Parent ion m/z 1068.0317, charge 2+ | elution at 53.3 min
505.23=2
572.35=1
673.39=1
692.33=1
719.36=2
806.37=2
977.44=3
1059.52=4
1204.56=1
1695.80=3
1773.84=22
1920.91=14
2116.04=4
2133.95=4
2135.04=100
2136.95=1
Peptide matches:
1. LTFPITEENLEETIDNEK (fairly high)
Error: +8.0 ppm
Backbone bonds with an ion: 8 of 17
Precursor neutral mass: 2134.049 Da
Fragment ions: 505.23 = y4, 572.35 = b5, 673.39 = b6, 719.36 = y6, 977.44 = y8, 1059.52 = precursor-NH3(2+), 1204.56 = y10, 1773.84 = y15, 1920.91 = y16, 2135.04 = precursor

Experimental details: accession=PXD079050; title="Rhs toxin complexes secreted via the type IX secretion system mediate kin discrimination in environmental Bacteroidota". The material is from Chryseobacterium nematophagum. Experimental condition: material: culture supernatant (secreted proteins); time: overnight culture; extract: TCA precipitation. Digestion was done with trypsin. Spectrometer: timsTOF HT.